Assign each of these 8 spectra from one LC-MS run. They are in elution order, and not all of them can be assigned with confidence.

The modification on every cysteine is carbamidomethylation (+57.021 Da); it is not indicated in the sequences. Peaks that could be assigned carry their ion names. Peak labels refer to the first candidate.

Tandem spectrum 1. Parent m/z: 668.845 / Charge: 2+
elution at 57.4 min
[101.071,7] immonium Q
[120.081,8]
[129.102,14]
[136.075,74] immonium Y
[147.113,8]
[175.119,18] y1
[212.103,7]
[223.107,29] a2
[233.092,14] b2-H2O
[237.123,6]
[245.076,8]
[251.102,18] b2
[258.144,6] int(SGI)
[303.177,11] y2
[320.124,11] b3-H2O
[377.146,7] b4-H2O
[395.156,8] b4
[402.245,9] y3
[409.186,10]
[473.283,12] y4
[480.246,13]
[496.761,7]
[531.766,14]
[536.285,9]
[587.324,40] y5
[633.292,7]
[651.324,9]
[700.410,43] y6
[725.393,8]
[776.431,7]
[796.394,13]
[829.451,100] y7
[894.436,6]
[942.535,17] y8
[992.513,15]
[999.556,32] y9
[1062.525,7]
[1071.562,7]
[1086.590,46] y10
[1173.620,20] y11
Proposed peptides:
- YSSGIELNAVQR 0.99
Theoretical neutral mass: 1335.6783 Da
Bond coverage: 11 of 11

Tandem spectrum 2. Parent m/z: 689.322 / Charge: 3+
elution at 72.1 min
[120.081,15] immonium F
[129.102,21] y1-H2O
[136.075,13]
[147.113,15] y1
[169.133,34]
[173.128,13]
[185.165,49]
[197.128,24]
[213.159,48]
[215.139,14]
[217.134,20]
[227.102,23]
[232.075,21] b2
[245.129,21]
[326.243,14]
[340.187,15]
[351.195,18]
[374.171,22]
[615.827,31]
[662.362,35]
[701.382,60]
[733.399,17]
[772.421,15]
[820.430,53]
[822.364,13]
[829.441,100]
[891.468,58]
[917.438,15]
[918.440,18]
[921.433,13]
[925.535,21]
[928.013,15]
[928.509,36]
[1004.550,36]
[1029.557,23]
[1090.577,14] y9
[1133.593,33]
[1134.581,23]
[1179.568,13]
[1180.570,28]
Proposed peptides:
- ACWIESDNPEELEAFKK 0.60
Likely co-fragmented peptide: FPELASAPQYVR, charge 2, m/z 689.36; its peaks: b2 245.129, b3 374.171, y5 662.362, y6 733.399, y7 820.430, y8 891.468, y9 1004.550, y10 1133.593

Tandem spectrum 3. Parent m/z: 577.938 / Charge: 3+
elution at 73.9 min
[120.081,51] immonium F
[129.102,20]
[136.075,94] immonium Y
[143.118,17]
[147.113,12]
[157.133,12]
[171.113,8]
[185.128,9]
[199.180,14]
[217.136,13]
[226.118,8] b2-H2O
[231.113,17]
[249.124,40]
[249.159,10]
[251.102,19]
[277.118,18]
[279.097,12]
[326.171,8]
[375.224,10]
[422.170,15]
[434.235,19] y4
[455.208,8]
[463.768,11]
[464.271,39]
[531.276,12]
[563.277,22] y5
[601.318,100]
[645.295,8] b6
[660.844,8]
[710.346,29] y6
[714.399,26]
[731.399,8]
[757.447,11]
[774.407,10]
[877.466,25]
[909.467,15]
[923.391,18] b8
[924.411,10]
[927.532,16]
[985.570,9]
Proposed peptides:
- DKGCIAYDVFESATR 0.90
Theoretical neutral mass: 1730.7934 Da
Bond coverage: 5 of 14
Likely co-fragmented peptide: EFYLPEVEK, charge 2, m/z 577.29; its peaks: y1 147.113, b2 277.118, y3 375.224, y5 601.318, y6 714.399, y7 877.466

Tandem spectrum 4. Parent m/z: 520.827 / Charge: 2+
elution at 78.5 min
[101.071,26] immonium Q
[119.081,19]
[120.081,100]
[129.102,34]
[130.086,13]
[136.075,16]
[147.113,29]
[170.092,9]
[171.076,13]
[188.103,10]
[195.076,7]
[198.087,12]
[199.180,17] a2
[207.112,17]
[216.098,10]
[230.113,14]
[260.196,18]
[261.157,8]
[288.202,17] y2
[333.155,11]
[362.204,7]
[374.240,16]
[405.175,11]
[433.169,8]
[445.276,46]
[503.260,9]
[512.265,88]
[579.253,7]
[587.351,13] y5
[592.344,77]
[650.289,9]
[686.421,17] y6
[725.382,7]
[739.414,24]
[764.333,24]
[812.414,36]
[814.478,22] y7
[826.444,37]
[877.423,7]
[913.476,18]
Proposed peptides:
- ILQVLADIR 0.90
Theoretical neutral mass: 1039.6390 Da
Bond coverage: 4 of 8

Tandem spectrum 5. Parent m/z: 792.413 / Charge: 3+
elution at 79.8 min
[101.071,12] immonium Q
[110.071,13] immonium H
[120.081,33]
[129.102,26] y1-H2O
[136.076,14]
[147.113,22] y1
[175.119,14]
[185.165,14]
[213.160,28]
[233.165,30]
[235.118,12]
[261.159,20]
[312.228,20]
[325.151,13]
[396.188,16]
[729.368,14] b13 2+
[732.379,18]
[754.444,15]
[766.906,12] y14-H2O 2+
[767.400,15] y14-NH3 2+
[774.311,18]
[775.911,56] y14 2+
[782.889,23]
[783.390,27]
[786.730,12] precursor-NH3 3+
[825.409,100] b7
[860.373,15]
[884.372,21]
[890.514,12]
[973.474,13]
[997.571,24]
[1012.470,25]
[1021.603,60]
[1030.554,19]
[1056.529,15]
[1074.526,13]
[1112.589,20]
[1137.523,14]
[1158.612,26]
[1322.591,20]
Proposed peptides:
- (pyro)-QLTLDRDPHGNVQVSLIETEK 0.60

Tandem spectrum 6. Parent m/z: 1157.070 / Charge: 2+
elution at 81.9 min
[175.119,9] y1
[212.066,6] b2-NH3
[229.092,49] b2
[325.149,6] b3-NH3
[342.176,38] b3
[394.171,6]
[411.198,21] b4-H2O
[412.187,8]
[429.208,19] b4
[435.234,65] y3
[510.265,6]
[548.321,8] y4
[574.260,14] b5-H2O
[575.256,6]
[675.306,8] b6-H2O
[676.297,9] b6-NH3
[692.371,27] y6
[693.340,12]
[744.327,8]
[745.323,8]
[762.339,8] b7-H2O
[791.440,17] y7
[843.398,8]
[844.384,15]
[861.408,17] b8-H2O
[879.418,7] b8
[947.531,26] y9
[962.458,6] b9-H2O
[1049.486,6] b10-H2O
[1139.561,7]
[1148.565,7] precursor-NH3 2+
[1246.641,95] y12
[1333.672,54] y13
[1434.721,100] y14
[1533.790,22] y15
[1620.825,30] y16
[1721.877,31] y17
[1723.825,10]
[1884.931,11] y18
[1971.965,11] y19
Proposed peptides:
- NNLSYTSVTSPSDGVVGSIPYR 0.99
Theoretical neutral mass: 2312.1285 Da
Bond coverage: 15 of 21

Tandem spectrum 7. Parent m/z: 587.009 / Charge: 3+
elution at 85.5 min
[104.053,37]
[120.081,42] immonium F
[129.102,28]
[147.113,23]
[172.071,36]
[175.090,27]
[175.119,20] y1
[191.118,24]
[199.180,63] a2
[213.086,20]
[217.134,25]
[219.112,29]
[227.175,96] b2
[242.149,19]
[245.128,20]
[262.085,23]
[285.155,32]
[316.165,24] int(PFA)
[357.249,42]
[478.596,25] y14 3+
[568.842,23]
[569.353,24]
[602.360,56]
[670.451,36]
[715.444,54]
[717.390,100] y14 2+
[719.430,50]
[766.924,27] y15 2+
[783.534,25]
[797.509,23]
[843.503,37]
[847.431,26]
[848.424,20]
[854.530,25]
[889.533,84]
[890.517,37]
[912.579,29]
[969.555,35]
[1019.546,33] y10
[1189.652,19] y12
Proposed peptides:
- ILVPFAVESSLSGVGKR 0.90
Theoretical neutral mass: 1758.0040 Da
Bond coverage: 5 of 16
Likely co-fragmented peptide: NM(ox)EIISIPLK, charge 2, m/z 587.33; its peaks: y1 147.113, b2 262.085, y3 357.249, y6 670.451, y7 783.534, y8 912.579

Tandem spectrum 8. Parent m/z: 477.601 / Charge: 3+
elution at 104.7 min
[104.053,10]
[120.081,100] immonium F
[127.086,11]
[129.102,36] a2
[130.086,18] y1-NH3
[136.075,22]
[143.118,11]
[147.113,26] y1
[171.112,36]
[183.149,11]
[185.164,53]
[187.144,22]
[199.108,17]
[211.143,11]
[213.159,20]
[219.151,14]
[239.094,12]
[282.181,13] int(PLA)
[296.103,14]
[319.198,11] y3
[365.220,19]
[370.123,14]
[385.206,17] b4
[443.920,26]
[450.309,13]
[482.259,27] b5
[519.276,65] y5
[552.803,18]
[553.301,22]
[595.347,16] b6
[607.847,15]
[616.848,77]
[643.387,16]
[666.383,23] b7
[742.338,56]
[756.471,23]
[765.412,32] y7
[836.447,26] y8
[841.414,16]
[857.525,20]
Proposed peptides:
- VGIDPLAFVAETAK 0.98
Theoretical neutral mass: 1429.7817 Da
Bond coverage: 7 of 13

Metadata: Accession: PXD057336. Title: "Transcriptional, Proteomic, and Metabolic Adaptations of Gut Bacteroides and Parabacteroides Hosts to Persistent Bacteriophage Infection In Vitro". Pellets and lyophilized supernatants were lysed in SDS/TEAB, reduced with DTT, alkylated with IAA and trypsin-digested on S-Trap columns. 1D nanoLC-MS/MS ran on a 75 cm C18 column with a 140 min gradient on an Orbitrap Exploris 480, top-15 DDA. The peptides result from digestion with trypsin. MS2 spectra: HCD, acquired on Orbitrap Exploris 480.